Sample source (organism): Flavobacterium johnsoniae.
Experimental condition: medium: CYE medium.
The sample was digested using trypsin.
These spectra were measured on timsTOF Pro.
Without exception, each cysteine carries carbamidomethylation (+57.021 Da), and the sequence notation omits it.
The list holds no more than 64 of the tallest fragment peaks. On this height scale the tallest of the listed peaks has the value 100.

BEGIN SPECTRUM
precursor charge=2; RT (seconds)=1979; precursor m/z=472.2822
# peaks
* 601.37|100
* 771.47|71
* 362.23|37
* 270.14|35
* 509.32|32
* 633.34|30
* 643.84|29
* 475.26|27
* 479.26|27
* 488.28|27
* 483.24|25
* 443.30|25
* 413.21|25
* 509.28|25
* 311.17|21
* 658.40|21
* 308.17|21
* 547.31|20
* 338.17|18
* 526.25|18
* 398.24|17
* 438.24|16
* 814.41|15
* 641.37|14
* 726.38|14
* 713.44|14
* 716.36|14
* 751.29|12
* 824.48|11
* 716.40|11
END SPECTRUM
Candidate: TAIGLGANVK - fairly confident
Modifications: none | Elemental formula: C41H74N12O13 | Mass error: +0.0 ppm | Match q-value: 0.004 | Measured neutral mass: 942.550 Da | Residues the ladder does not order: T1-A2, G6-K10
Identified fragments:
- y5, 488.28
- y6, 601.37
- y7, 658.40
- y8, 771.47
- y7-NH3, 641.37